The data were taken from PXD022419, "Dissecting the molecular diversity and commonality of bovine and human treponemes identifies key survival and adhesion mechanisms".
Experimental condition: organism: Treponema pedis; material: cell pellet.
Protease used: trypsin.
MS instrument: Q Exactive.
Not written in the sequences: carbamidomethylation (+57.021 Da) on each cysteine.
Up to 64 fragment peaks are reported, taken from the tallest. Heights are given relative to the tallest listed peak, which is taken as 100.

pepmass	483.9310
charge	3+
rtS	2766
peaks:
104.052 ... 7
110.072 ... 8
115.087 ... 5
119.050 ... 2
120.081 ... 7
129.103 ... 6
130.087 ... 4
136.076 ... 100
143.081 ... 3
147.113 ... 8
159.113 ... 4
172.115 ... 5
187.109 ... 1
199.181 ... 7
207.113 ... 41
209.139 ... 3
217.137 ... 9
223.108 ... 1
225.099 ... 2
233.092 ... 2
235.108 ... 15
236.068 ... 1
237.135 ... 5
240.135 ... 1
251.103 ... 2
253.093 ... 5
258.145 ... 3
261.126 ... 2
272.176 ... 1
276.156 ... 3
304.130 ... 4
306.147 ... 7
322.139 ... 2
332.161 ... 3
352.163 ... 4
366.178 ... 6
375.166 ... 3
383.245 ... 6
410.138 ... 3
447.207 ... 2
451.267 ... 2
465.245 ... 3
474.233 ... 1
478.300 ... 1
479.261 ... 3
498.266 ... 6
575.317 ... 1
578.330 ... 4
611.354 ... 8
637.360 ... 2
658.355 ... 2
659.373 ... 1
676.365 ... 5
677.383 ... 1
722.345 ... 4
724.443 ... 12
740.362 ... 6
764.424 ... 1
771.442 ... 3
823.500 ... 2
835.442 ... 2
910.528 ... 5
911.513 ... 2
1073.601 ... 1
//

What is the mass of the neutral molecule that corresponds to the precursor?
In daltons, 1448.771, from (m/z − 1.00728) × 3.

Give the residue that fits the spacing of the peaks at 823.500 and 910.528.
The spacing of 87.028 matches serine (S), whose residue mass is 87.032.

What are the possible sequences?
AYAAYSVLIDHVK
Assignment confidence: high

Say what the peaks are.
110.072 [imm(H)], 115.087 [int(AA-CO)], 129.103 [y1-H2O], 130.087 [y1-NH3], 136.076 [imm(Y)], 143.081 [int(AA)], 147.113 [y1], 159.113 [int(SV-CO)], 187.109 [int(SV)], 207.113 [a2], 209.139 [int(HV-CO)], 223.108 [int(YS-CO)], 225.099 [int(DH-CO)], 233.092 [int(YS-H2O)], 235.108 [b2], 237.135 [int(HV)], 251.103 [int(YS)], 253.093 [int(DH)], 304.130 [int(AYS-H2O)], 306.147 [b3], 322.139 [int(AYS)], 352.163 [int(DHV)], 366.178 [int(IDH)], 383.245 [y3], 465.245 [int(IDHV)], 479.261 [int(LIDH)], 498.266 [y4], 611.354 [y5], 724.443 [y6], 823.500 [y7], 910.528 [y8], 1073.601 [y9]

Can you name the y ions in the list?
y1, y3, y4, y5, y6, y7, y8 and y9.

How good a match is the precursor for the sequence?
The m/z should be 483.9294 in theory, so the error is +3.3 ppm.

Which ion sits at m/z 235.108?
At m/z 235.108 the ion is b2, which denotes the first 2 residues (AY), charge 1+.

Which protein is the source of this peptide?
TPR protein (TPE_2785, S5ZRD0, Treponema pedis), residues 77 to 89.